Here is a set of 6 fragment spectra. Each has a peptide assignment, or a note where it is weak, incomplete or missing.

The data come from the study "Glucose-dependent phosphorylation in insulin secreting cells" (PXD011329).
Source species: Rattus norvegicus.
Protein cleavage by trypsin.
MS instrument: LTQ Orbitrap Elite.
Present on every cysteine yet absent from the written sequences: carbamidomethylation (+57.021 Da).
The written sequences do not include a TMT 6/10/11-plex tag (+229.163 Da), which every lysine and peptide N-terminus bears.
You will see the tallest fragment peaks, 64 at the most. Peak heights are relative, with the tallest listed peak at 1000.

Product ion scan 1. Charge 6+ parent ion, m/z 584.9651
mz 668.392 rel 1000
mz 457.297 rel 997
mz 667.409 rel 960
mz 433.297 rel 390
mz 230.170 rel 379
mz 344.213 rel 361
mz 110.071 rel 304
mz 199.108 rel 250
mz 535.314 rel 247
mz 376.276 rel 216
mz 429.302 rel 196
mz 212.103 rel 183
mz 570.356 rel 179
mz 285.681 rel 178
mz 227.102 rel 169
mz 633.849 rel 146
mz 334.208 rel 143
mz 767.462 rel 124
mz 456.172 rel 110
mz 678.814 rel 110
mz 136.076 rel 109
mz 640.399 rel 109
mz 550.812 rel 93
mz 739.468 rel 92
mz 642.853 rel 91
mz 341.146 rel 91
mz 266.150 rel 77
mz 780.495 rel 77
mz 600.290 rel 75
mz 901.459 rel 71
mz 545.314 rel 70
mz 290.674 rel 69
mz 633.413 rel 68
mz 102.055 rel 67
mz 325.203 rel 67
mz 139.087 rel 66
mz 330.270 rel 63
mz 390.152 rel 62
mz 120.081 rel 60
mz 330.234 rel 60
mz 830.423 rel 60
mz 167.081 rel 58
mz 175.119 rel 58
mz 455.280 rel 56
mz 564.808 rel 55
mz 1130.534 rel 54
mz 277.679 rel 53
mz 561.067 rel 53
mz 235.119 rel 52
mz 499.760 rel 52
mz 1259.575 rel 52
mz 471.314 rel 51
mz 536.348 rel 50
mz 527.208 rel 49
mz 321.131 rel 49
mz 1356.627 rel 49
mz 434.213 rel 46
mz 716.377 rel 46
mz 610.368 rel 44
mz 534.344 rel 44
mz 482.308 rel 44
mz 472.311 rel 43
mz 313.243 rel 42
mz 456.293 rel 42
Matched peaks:
376.28 y1 +K
433.30 y2 +G
570.36 y3 +H
285.68 y3++
667.41 y4 +P
334.21 y4++
780.50 y5 +L
344.21 b1 +N
457.30 b2 +I
668.39 b4 +PN
767.46 b5 +V
550.81 y8-H3PO4++
642.85 y10-H3PO4++
429.30 a2
640.40 a4
739.47 a5
199.11 int. PE-CO
212.10 int. PN
227.10 int. PE
235.12 int. PH
341.15 int. PEN
456.17 int. PEND
472.31 int. NK
527.21 int. PENDA
716.38 int. KNED
102.06 immonium E
110.07 immonium H
230.17 tag ion
Match: NIPNVPENDANKNEDPSS[Phospho]NHLPHGK
P(correct): 0.75
Alternatives: NIPNVPENDANKNEDPS[Phospho]SNHLPHGK (prob. 0.10)
The site of the modification is ambiguous.
Precursor neutral mass: 3503.747 Da

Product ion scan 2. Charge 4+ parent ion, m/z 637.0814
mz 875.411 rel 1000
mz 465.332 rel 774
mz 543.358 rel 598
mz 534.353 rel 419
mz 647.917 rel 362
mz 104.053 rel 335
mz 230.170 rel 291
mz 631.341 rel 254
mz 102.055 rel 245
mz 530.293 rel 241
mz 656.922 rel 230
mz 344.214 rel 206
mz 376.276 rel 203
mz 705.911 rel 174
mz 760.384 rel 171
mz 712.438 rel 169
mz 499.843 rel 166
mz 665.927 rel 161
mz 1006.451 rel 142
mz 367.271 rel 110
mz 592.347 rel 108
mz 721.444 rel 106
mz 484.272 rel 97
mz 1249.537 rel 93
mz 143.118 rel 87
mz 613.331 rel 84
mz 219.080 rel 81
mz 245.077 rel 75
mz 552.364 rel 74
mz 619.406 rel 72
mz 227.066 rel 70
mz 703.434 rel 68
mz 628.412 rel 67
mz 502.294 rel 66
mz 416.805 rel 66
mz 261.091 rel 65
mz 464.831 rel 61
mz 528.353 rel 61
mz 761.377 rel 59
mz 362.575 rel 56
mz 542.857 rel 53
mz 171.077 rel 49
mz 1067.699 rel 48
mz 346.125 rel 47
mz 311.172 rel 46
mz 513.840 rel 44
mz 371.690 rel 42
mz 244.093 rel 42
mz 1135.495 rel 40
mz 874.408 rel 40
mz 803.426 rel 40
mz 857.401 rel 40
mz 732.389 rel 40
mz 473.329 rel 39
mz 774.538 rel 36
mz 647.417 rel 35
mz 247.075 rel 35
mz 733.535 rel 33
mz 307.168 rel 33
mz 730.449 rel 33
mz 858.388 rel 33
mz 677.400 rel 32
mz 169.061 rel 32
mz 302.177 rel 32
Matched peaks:
376.28 y1 +K
733.54 y2 +K
367.27 y2++
416.81 y3++ +V
465.33 y4++ +P
592.35 y6++ +SS[Phospho]
677.40 y8++ +GI
705.91 y9++ +G
344.21 b1 +N
530.29 b2 +W
631.34 b3 +T
760.38 b4 +E
875.41 b5 +D
1006.45 b6 +M
1135.50 b7 +E
1249.54 b9 +GG
499.84 y5-H3PO4++
543.36 y6-H3PO4++
628.41 y8-H3PO4++
656.92 y9-H3PO4++
721.44 y10-H3PO4++
613.33 b3-H2O
857.40 b5-H2O
858.39 b5-NH3
502.29 a2
732.39 a4
219.08 int. DM-CO
227.07 int. ED-H2O
244.09 int. EGG
245.08 int. ED
247.08 int. DM
261.09 int. ME
346.13 int. TED
102.06 immonium E
104.05 immonium M
230.17 tag ion
Match: NWTEDMEGGISS[Phospho]PVKK
P(correct): 0.98
Alternatives: -
Explained intensity: 73%
Source protein: Nuclear factor 1 (Nfic, A0A8I5Y8C6)
Species: Rattus norvegicus
Precursor neutral mass: 2544.296 Da
Stretches of unproven order: S11-S12

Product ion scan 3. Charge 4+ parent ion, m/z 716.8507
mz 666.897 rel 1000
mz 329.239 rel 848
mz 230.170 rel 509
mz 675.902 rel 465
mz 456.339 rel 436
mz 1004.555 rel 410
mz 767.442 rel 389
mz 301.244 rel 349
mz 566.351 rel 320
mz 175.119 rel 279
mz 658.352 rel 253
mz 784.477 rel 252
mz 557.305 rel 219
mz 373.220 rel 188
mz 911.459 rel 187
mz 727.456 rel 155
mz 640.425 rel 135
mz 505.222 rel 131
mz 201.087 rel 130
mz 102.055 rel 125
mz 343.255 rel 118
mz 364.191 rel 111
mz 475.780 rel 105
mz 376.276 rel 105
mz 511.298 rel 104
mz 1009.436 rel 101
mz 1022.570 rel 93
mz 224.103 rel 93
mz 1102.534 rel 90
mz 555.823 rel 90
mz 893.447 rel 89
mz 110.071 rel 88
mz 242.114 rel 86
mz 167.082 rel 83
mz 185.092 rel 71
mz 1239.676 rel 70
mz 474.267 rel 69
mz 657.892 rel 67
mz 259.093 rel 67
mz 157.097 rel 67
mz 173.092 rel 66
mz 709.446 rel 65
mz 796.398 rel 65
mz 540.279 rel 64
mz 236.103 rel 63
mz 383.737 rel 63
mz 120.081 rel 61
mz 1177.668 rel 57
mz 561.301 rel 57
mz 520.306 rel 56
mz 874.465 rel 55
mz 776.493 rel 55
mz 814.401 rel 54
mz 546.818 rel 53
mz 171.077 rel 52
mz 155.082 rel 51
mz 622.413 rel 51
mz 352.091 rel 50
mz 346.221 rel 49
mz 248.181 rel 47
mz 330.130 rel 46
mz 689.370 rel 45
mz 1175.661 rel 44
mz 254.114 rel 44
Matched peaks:
175.12 y1 +R
373.22 y3 +PT
474.27 y4 +T
561.30 y5 +S
658.35 y6 +P
1009.44 y9 +PSS[Phospho]
505.22 y9++
343.26 b1 +L
456.34 b2 +L
640.43 b4 +PS
727.46 b5 +S
784.48 b6 +G
1239.68 b11
364.19 y7-H3PO4++
814.40 y8-H3PO4
911.46 y9-H3PO4
622.41 b4-H2O
709.45 b5-H2O
224.10 int. SGP-H2O
242.11 int. SGP
330.13 int. AEE
352.09 int. PSS[Phospho]
102.06 immonium E
230.17 tag ion
Match: LLPSSGPSAAEVSTAEEPSS[Phospho]PSTPTR
P(correct): 0.95
Alternatives: -
Explained intensity: 37%
Precursor neutral mass: 2863.374 Da
Stretches of unproven order: P3-S4, P7-E11, V12-E17, P18-S20, P24-T25

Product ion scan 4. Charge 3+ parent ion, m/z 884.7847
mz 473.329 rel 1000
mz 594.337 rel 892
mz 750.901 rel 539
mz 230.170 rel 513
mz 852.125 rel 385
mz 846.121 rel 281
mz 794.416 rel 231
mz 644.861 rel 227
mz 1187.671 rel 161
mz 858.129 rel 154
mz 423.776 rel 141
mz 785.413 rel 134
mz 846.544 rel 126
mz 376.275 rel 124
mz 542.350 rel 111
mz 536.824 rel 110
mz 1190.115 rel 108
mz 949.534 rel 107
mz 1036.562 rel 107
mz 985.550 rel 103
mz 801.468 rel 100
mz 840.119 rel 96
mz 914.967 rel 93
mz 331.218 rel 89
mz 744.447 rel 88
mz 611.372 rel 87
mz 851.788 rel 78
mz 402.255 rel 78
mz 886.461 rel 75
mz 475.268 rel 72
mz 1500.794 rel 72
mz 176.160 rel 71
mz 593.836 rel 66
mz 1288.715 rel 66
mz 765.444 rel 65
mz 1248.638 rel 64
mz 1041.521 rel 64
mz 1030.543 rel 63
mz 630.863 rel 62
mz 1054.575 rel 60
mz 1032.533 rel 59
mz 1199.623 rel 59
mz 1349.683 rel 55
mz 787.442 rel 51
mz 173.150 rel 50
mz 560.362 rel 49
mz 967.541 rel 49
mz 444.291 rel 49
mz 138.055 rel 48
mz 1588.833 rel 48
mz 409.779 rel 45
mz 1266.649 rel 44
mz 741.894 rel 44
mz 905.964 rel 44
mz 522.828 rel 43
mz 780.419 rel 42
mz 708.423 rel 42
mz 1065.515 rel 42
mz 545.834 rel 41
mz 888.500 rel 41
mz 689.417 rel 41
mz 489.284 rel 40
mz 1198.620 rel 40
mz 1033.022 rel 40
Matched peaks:
376.28 y1 +K
473.33 y2 +P
560.36 y3 +S
744.45 y5 +PS
801.47 y6 +G
888.50 y7 +S
985.55 y8 +P
331.22 b1 +T
402.26 b2 +A
489.28 b3 +S
846.54 b4 +K
423.78 b4++
536.82 b6++ +PE
1187.67 b7 +D
594.34 b7++
1288.72 b8 +T
644.86 b8++
1500.79 b10 +PD
750.90 b10++
542.35 y3-H2O
967.54 y8-H2O
1054.58 y9-H3PO4
1266.65 y11-H3PO4
741.89 b10-H2O++
785.41 b11-H3PO4++
905.96 b14-H3PO4++
1041.52 b17-H3PO4++
852.13 p-H3PO4+++
230.17 tag ion
Match: TASKPEDTPDS[Phospho]PSGPSSPK
P(correct): 0.98
Alternatives: -
Explained intensity: 67%
Precursor neutral mass: 2651.332 Da
Stretches of unproven order: P5-E6, P9-D10, P15-S16

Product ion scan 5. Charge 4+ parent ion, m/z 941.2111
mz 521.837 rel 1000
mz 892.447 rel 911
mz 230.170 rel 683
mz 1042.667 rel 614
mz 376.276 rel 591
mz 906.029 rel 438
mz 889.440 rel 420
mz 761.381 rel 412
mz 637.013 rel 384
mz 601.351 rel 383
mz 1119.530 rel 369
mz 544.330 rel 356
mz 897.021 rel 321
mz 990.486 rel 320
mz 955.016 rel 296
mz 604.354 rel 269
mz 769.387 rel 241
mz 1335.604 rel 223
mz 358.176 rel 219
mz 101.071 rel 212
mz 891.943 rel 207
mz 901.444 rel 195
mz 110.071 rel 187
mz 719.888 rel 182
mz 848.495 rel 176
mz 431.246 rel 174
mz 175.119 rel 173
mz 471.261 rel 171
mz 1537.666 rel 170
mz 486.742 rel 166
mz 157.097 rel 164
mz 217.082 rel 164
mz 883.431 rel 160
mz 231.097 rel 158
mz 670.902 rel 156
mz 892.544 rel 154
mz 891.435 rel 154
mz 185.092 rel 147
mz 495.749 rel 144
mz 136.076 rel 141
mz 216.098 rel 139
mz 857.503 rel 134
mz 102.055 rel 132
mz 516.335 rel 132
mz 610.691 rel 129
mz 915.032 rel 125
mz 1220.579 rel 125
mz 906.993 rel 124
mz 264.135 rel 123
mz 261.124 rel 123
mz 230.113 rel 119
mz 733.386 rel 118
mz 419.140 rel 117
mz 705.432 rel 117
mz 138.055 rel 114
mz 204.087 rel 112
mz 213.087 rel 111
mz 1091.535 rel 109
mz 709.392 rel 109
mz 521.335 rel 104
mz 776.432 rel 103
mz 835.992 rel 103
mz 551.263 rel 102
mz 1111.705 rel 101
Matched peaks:
376.28 y1 +K
1042.67 y5
521.84 y5++
719.89 y9++
776.43 y10++ +L
955.02 y13++ +PPY
637.01 y13+++
431.25 b3 +GGS
544.33 b4 +L
601.35 b5 +G
761.38 b6 +C
889.44 b7 +Q
990.49 b8 +T
1119.53 b9 +E
1220.58 b10 +T
1335.60 b11 +D
1537.67 b13 +SD
670.90 y9-H3PO4++
857.50 y12-H3PO4++
906.03 y13-H3PO4++
516.34 a4
733.39 a6
1091.54 a9
157.10 int. SP-CO
185.09 int. SP
213.09 int. TE-H2O
216.10 int. QS
217.08 int. TD
230.11 int. QT
231.10 int. TE
261.12 int. PY
358.18 int. PPY
419.14 int. TDSD
471.26 int. PPYL
101.07 immonium Q
102.06 immonium E
136.08 immonium Y
230.17 tag ion
Match: GGSLGCQTETDSDTQSPPYLGATS[Phospho]PPKDK
P(correct): 0.95
Alternatives: -
Explained intensity: 67%
Source protein: Protein piccolo (Pclo, Q9JKS6)
Species: Rattus norvegicus
Precursor neutral mass: 3760.815 Da
Stretches of unproven order: G1-S3, S12-D13, T14-S16, P17-Y19, G21-S24, P25-D28

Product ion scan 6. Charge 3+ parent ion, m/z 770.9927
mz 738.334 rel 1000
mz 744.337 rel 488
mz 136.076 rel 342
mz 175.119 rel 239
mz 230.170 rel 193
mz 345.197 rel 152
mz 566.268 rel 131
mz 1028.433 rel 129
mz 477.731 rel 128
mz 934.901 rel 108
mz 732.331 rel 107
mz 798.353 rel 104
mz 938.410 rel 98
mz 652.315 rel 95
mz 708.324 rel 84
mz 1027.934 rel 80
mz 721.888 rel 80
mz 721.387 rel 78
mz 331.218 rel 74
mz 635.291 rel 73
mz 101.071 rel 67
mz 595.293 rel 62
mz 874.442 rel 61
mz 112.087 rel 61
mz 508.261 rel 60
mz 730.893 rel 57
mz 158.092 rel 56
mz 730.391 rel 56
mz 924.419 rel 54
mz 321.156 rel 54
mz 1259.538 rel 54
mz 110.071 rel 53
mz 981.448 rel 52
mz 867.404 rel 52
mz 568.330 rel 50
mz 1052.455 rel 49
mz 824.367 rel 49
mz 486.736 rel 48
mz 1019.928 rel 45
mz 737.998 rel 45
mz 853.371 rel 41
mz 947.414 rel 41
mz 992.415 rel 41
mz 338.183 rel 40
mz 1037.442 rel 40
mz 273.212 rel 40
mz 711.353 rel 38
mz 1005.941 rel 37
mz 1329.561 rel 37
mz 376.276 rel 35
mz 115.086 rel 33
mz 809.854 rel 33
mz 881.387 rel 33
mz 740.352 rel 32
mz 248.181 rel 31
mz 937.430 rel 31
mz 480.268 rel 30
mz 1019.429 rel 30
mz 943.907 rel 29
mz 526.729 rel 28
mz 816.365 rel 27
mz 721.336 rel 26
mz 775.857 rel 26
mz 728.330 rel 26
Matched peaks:
175.12 y1 +R
338.18 y2 +Y
566.27 y5 +GGN
345.20 b1 +D
508.26 b2 +Y
595.29 b3 +S
652.32 b4 +G
867.40 b6 +SQ
924.42 b7 +G
981.45 b8 +G
1259.54 b10 +YD
708.32 b11++ +R
158.09 y1-NH3
321.16 y2-NH3
635.29 y6-H3PO4
798.35 y7-H3PO4
477.73 y8-H3PO4++
809.85 y15-H3PO4++
853.37 y16-H3PO4++
934.90 y17-H3PO4++
721.34 b5-H2O
824.37 b13-H3PO4++
881.39 b15-H3PO4++
938.41 b16-H3PO4++
480.27 a2
738.33 p-H3PO4+++
101.07 immonium Q
112.09 immonium R-NH3
136.08 immonium Y
230.17 tag ion
Match: DYSGSQGGYDRYS[Phospho]GGNYR
P(correct): 0.99
Alternatives: -
Explained intensity: 63%
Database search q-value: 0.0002
Source protein: RNA-binding protein 3 (Rbm3, Q925G0)
Species: Rattus norvegicus
Precursor neutral mass: 2309.956 Da
Stretches of unproven order: S5-Q6, Y9-D10, Y12-S13, G14-N16